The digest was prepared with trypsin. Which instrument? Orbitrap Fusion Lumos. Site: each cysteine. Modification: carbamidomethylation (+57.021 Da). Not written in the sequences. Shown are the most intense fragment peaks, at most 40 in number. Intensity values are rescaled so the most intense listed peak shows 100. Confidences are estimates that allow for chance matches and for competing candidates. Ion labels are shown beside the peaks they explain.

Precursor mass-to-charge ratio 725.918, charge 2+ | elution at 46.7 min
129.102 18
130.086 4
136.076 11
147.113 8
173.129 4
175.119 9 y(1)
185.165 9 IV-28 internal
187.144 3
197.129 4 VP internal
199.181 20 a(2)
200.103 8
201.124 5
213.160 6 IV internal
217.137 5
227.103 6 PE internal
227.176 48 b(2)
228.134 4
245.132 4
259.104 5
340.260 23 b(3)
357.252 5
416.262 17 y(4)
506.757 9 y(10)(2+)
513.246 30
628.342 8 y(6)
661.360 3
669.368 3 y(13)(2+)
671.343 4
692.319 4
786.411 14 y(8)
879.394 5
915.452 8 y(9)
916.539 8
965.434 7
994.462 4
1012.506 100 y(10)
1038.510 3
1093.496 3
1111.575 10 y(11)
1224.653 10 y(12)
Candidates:
- LIIVPESAPDGIAR (confidence 0.99)
Modifications: none
Chemical formula: C65H111N17O20
Intensity explained: 66%
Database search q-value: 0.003
Observed mass: 1449.821 Da
Stretches of unproven order: S7-A8, P9-D10, G11-A13